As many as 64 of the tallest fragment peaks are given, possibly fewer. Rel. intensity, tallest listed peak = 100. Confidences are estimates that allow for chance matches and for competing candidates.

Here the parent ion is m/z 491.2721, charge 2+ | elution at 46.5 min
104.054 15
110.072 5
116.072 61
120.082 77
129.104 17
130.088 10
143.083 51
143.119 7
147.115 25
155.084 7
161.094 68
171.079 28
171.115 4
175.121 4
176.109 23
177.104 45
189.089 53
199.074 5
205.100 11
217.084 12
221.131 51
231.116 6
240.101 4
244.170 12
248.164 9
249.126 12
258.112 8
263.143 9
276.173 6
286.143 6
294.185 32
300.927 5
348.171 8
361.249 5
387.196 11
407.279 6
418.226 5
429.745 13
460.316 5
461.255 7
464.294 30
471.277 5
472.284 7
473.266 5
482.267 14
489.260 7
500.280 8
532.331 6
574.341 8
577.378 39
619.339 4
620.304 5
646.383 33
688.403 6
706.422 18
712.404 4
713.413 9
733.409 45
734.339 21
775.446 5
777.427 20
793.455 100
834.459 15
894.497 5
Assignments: 147.115 is y1; 294.185 is y2; 464.294 is y4; 577.378 is y5; 706.422 is y6; 793.455 is y7; 894.497 is y8; 189.089 is b2; 129.104 is y1-H2O; 130.088 is y1-NH3; 276.173 is y2-H2O; 775.446 is y7-H2O; 171.079 is b2-H2O; 258.112 is b3-H2O; 161.094 is a2; 482.267 is prec-H2O++; 143.119 is internal LG-CO; 171.115 is internal LG; 199.074 is internal SE-H2O; 217.084 is internal SE; 120.082 is imm(F)
Likeliest peptide: STSELGLFK
Est. probability: 99%
Error: +12.0 ppm | Bonds covered: 7 of 8 | Protein's organism: Leuconostoc gelidum | Measured neutral mass: 980.530 Da | Residues the ladder does not order: G6-L7
Probably mixed in: GFMGEVLTK (2+), giving 205.100 is b2; 248.164 is y2; 361.249 is y3; 460.316 is y4; 646.383 is y6; 777.427 is y7

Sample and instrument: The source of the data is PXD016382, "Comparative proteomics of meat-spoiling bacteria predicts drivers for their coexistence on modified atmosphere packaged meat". Recorded for this sample: material: bacterial cells; medium: meat simulation medium; time: exponential growth phase. Proteins were digested with trypsin. Instrument used: Q Exactive HF-X. Fragmentation used: HCD.